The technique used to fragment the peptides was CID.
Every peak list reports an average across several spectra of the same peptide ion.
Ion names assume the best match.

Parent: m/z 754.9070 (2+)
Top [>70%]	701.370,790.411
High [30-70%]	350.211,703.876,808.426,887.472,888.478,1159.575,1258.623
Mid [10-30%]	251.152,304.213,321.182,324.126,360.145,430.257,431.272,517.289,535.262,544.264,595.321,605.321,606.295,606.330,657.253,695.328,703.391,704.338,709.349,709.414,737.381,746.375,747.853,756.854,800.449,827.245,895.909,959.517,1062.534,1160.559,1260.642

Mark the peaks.
430.26 -> y4, 517.29 -> y5 +S, 701.37 -> y7 +PS, 800.45 -> y8 +V, 887.47 -> y9 +S, 1159.58 -> y12 +SNA, 1258.62 -> y13 +V, 251.15 -> b2 +HI, 350.21 -> b3 +V, 709.35 -> b7, 808.43 -> b8 +V, 790.41 -> b8-H2O, 746.38 -> parent-NH3++, 360.15 -> internal-SNAS, 888.48 -> y9 iso1, 1160.56 -> y12 iso1

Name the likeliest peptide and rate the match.
  HIVSNASVPSSPVSK - very high, 99%

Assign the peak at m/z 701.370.
Assignment for m/z 701.370: y7, i.e. the last 7 residues (PSSPVSK), charge 1+.

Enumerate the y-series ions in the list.
y4, y5, y7, y8, y9, y12 and y13.

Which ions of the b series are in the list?
b2, b3, b7 and b8.